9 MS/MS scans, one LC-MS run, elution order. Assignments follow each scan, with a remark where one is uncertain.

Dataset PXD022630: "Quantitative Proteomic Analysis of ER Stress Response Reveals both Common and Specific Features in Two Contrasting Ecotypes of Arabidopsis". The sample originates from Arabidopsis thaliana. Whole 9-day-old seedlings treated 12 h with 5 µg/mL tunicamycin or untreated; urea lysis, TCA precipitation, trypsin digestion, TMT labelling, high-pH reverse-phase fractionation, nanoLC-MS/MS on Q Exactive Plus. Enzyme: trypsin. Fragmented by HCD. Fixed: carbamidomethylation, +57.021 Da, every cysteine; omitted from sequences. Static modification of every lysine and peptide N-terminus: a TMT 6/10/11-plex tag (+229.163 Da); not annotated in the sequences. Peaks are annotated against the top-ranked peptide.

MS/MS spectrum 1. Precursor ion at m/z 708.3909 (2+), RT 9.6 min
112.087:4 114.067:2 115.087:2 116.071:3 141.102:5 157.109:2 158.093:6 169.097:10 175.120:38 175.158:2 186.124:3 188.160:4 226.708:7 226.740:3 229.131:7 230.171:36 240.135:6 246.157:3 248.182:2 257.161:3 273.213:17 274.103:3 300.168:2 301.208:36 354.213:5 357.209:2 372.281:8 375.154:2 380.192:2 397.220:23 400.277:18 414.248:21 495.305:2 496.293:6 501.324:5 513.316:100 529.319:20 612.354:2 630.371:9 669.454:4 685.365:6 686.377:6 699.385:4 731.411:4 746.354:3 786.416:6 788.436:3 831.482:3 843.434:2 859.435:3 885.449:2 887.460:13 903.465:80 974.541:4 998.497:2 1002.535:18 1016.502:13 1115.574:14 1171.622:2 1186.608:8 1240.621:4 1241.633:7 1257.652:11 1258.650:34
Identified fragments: {"175.120": "y1", "246.157": "y2", "414.248": "y4", "513.316": "y5", "685.365": "y7", "786.416": "y8", "887.460": "y9", "1016.502": "y10", "1115.574": "y11", "301.208": "b1", "400.277": "b2", "529.319": "b3", "630.371": "b4", "731.411": "b5", "788.436": "b6", "903.465": "b7", "1002.535": "b8", "157.109": "y1-H2O", "158.093": "y1-NH3", "229.131": "y2-NH3", "300.168": "y3-NH3", "397.220": "y4-NH3", "496.293": "y5-NH3", "998.497": "y10-H2O", "612.354": "b4-H2O", "885.449": "b7-H2O", "273.213": "a1", "372.281": "a2", "501.324": "a3", "974.541": "a8", "699.385": "prec-H2O^2", "141.102": "PA-CO internal", "169.097": "PA internal", "240.135": "PAA internal", "274.103": "TGD internal", "375.154": "TTGD internal", "112.087": "Imm-R-NH3", "230.171": "tag ion"}
Interpretation: AVETTGDVPAAR
Confidence: probable, 90%
PTMs: only the fixed ones
Molecular formula: C57[13C]4H103N16[15N]O21
Mass error: +3.8 ppm
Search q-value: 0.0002
Residues the ladder does not order: P9-A10

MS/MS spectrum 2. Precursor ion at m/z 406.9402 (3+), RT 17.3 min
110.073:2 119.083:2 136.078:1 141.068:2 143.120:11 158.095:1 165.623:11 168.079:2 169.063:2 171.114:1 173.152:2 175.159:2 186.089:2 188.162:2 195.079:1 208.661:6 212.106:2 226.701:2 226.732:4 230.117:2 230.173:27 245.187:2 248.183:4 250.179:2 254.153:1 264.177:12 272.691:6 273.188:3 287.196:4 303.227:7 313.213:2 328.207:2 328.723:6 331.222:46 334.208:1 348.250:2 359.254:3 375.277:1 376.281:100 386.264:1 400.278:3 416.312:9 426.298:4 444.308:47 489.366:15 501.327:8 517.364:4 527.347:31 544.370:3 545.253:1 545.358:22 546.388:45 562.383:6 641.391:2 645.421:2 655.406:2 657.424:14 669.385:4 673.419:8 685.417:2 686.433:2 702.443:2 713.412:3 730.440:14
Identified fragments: {"376.281": "y1", "489.366": "y2", "245.187": "y2^2", "546.388": "y3", "331.222": "b1", "444.308": "b2", "545.358": "b3", "673.419": "b4", "730.440": "b5", "359.254": "y1-NH3", "657.424": "y4-NH3", "426.298": "b2-H2O", "527.347": "b3-H2O", "655.406": "b4-H2O", "713.412": "b5-NH3", "303.227": "a1", "416.312": "a2", "517.364": "a3", "645.421": "a4", "702.443": "a5", "143.120": "GL-CO internal", "158.095": "QG-CO internal", "171.114": "GL internal", "186.089": "QG internal", "212.106": "TQ-H2O internal", "230.117": "TQ internal", "230.173": "tag ion"}
Interpretation: TLTQGLK
Confidence: confident, 99%
PTMs: only the fixed ones
Molecular formula: C49[13C]8H101N11[15N]2O15
Mass error: +19.5 ppm
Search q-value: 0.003
Residues the ladder does not order: none

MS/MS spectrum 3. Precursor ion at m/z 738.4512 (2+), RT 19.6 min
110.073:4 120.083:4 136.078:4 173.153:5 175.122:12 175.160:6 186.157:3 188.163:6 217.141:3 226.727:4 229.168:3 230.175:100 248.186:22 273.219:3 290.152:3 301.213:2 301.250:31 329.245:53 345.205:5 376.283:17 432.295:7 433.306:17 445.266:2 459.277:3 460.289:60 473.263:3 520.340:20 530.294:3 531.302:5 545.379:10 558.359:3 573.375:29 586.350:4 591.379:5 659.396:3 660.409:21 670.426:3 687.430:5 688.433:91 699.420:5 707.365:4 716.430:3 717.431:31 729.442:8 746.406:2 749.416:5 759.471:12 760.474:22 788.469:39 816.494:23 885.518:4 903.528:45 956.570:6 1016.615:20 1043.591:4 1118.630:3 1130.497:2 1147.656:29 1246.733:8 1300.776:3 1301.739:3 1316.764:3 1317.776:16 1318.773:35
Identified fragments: {"376.283": "y1", "433.306": "y2", "520.340": "y3", "591.379": "y4", "688.433": "y5", "759.471": "y6", "816.494": "y7", "903.528": "y8", "1016.615": "y9", "1147.656": "y10", "329.245": "b1", "460.289": "b2", "573.375": "b3", "660.409": "b4", "717.431": "b5", "788.469": "b6", "885.518": "b7", "956.570": "b8", "1043.591": "b9", "670.426": "y5-H2O", "699.420": "b5-H2O", "301.250": "a1", "432.295": "a2", "545.379": "a3", "760.474": "a6", "729.442": "prec-H2O^2", "230.175": "tag ion"}
Interpretation: VMISGAPASGK
Confidence: confident, 99%
PTMs: only the fixed ones
Molecular formula: C59[13C]8H116N14[15N]2O18S
Mass error: +20.0 ppm
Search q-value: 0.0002
Residues the ladder does not order: none

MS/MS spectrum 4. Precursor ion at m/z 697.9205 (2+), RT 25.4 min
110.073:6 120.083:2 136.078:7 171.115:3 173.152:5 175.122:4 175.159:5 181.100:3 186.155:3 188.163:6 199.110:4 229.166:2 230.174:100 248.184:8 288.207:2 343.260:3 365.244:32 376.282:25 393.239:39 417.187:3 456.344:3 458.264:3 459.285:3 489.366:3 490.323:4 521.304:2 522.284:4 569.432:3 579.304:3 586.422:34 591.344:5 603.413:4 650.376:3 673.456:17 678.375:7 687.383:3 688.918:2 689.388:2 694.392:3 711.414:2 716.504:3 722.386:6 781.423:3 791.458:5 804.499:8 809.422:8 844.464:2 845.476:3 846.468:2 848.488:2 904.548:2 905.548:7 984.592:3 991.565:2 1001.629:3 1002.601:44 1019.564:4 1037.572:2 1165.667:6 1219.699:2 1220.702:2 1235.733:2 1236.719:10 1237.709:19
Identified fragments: {"376.282": "y1", "489.366": "y2", "586.422": "y3", "673.456": "y4", "804.499": "y5", "905.548": "y6", "1002.601": "y7", "393.239": "b1", "591.344": "b3", "722.386": "b4", "809.422": "b5", "1019.564": "b7", "984.592": "y7-H2O", "365.244": "a1", "694.392": "a4", "781.423": "a5", "991.565": "a7", "688.918": "prec-H2O^2", "171.115": "PT-CO internal", "181.100": "PT-H2O internal", "199.110": "PT internal", "417.187": "PTMS internal", "136.078": "Imm-Y", "230.174": "tag ion"}
Interpretation: YPTMSPLK
Confidence: confident, 99%
PTMs: only the fixed ones
Molecular formula: C59[13C]8H109N11[15N]2O16S
Mass error: +15.7 ppm
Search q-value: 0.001
Residues the ladder does not order: none
Further peaks fit a co-eluting peptide: YEGVILNK (2+, m/z 697.44): y2 490.323, b2 522.284, b3 579.304, y3 603.413, b4 678.375, y4 716.504, b5 791.458, b6 904.548, y7 1001.629

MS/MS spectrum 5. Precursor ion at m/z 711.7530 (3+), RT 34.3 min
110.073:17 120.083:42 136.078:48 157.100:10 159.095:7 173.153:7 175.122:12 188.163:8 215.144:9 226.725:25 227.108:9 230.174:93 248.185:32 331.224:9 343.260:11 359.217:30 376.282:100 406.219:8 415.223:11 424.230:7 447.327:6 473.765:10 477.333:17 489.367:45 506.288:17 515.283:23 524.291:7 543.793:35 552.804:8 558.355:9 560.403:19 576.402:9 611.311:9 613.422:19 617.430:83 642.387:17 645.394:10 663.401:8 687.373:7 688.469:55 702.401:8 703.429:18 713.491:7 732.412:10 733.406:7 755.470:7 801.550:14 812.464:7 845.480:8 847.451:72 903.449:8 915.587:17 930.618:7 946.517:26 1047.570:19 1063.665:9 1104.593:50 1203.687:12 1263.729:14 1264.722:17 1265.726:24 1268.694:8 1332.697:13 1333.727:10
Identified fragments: {"376.282": "y1", "489.367": "y2", "560.403": "y3", "617.430": "y4", "688.469": "y5", "801.550": "y6", "343.260": "b1", "558.355": "b3", "645.394": "b4", "732.412": "b5", "847.451": "b6", "946.517": "b7", "1047.570": "b8", "1104.593": "b9", "1332.697": "b11", "157.100": "GV internal", "230.174": "tag ion", "733.406": "b5+i"}
Interpretation: INTSSDVTGVEIAGALK
Confidence: confident, 99%
PTMs: only the fixed ones
Molecular formula: C87[13C]8H163N21[15N]2O31
Mass error: +13.0 ppm
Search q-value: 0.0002
Residues the ladder does not order: N2-T3, V10-E11

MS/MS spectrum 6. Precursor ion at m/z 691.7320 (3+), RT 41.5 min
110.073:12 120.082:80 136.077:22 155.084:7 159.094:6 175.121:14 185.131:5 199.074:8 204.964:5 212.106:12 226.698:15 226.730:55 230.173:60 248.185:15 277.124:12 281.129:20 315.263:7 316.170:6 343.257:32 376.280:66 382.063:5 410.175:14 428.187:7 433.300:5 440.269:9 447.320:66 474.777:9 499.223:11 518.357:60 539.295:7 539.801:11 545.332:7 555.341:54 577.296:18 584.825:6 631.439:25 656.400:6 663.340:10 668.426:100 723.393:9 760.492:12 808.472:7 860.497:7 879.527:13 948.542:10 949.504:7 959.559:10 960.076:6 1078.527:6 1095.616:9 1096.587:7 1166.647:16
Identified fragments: {"376.280": "y1", "447.320": "y2", "518.357": "y3", "631.439": "y4", "760.492": "y5", "343.257": "b1", "555.341": "b3", "668.426": "b4", "879.527": "b7", "1095.616": "b9", "1166.647": "b10", "948.542": "b8-H2O", "315.263": "a1", "155.084": "PG internal", "185.131": "LA internal", "212.106": "PGG internal", "277.124": "FE internal", "428.187": "PGGSE internal", "499.223": "PGGSEA internal", "120.082": "Imm-F", "230.173": "tag ion"}
Interpretation: IPDIPGGSEAFELAAK
Confidence: confident, 99%
PTMs: only the fixed ones
Molecular formula: C89[13C]8H155N19[15N]2O28
Mass error: +8.8 ppm
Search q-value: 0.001
Residues the ladder does not order: P2-D3, P5-G7, S8-E9

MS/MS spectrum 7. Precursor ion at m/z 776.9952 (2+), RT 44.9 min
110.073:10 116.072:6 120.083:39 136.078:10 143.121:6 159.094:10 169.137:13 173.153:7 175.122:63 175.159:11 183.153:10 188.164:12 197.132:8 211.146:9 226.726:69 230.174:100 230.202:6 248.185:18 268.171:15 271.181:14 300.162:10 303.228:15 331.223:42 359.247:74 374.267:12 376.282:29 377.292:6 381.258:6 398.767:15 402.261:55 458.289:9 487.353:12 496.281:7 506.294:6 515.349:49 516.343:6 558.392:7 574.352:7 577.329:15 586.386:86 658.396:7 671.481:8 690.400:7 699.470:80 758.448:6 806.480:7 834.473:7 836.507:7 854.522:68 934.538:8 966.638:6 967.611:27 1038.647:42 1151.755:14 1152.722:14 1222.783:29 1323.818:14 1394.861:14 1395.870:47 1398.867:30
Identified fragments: {"175.122": "y1", "359.247": "y3", "658.396": "y6", "854.522": "y8", "967.611": "y9", "1038.647": "y10", "1222.783": "y12", "331.223": "b1", "402.261": "b2", "515.349": "b3", "586.386": "b4", "699.470": "b5", "966.638": "b8", "271.181": "y2-NH3", "836.507": "y8-H2O", "303.228": "a1", "374.267": "a2", "487.353": "a3", "558.392": "a4", "671.481": "a5", "169.137": "PV-CO internal", "183.153": "LP-CO internal", "197.132": "PV internal", "211.146": "LP internal", "268.171": "PVA internal", "300.162": "ALD internal", "381.258": "ALPV internal", "496.281": "PVALD internal", "230.174": "tag ion"}
Interpretation: TAIALPVALDALR
Confidence: confident, 99%
PTMs: only the fixed ones
Molecular formula: C68[13C]4H126N17[15N]O19
Mass error: +13.3 ppm
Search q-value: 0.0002
Residues the ladder does not order: P6-V7, L9-D10, A11-L12

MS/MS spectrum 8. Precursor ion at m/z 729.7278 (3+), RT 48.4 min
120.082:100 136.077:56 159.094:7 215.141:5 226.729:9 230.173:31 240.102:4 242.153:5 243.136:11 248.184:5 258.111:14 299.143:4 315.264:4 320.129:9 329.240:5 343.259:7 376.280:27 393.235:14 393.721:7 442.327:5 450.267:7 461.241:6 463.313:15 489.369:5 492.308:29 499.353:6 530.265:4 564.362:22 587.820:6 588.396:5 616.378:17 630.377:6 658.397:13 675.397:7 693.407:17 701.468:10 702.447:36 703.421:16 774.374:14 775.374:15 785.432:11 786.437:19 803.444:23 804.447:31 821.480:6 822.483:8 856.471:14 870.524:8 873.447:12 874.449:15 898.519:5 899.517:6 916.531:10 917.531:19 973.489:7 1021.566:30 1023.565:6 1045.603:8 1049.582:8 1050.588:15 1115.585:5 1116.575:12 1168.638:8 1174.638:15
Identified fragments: {"376.280": "y1", "463.313": "y2", "564.362": "y3", "693.407": "y4", "856.471": "y5", "393.235": "b1", "492.308": "b2", "702.447": "b4", "1021.566": "b7", "1168.638": "b8", "675.397": "y4-H2O", "320.129": "FGD internal", "530.265": "PLFGD internal", "120.082": "Imm-F", "136.077": "Imm-Y", "230.173": "tag ion"}
Interpretation: YVPLFGDFYYETSK
Confidence: confident, 99%
PTMs: only the fixed ones
Molecular formula: C101[13C]8H153N17[15N]2O28
Mass error: +12.5 ppm
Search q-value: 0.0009
Residues the ladder does not order: P3-L4, F5-D7

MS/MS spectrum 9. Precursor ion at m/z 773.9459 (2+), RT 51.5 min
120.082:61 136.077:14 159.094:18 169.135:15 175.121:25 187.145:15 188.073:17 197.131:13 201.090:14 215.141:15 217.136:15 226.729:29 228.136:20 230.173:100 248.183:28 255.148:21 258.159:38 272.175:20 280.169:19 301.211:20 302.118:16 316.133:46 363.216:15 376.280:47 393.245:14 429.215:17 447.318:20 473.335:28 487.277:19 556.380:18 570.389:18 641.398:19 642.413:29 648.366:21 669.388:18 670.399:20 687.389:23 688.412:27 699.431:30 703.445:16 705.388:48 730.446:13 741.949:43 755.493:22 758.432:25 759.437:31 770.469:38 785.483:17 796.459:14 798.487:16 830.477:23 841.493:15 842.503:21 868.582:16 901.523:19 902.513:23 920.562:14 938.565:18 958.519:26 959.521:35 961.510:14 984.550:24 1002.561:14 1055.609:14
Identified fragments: {"175.121": "y1", "301.211": "b1", "642.413": "b4", "755.493": "b5", "868.582": "b6", "258.159": "y2-CH4SO", "841.493": "y7-CH4SO", "741.949": "prec-CH4SO^2", "230.173": "tag ion"}
Interpretation: ALLDLLLEDM[Oxidation]R
Confidence: likely, 80%
Not ruled out: another sequence or form (unlikely, 20%)